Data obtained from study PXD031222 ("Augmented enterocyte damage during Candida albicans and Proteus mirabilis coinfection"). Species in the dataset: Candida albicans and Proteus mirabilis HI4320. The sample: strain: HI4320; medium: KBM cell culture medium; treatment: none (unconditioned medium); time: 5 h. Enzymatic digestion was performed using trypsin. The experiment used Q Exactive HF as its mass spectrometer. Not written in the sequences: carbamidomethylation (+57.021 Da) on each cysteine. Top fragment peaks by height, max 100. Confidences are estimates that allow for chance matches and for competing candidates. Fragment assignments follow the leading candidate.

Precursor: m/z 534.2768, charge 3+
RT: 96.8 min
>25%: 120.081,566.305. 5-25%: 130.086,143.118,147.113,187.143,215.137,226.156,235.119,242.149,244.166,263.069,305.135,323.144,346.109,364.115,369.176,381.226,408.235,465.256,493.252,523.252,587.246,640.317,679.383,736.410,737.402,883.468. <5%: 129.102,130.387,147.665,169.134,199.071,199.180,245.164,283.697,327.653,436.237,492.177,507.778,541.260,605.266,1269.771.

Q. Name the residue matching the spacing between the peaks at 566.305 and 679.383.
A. Spacing 113.078 -> leucine or isoleucine (L/I), residue mass 113.084.

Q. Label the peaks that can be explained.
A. 120.08 is imm(F), 129.10 is y1-18, 130.09 is y1-17, 147.11 is y1, 187.14 is int. TL-28, 199.07 is b2-64, 215.14 is int. TL, 226.16 is y2-18, 235.12 is int. HP, 242.15 is int. LAG, 244.17 is y2, 263.07 is b2, 323.14 is int. GQH, 346.11 is b3-18, 364.12 is b3, 381.23 is y3, 541.26 is b6-64, 566.31 is y5, 587.25 is b6-18, 605.27 is b6, 679.38 is y6, 736.41 is y7, 883.47 is y8

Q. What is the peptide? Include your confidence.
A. M(ox)DTLAGIFGIGQHPK, probability 0.99

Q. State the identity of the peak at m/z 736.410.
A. The ion at m/z 736.410 is y7, corresponding to the last 7 residues (GIGQHPK), charge 1+.

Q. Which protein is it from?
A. Glycine--tRNA ligase beta subunit (glyS, B4EZ95, Proteus mirabilis), residues 458 to 472.

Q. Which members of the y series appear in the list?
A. y1, y2, y3, y5, y6, y7 and y8.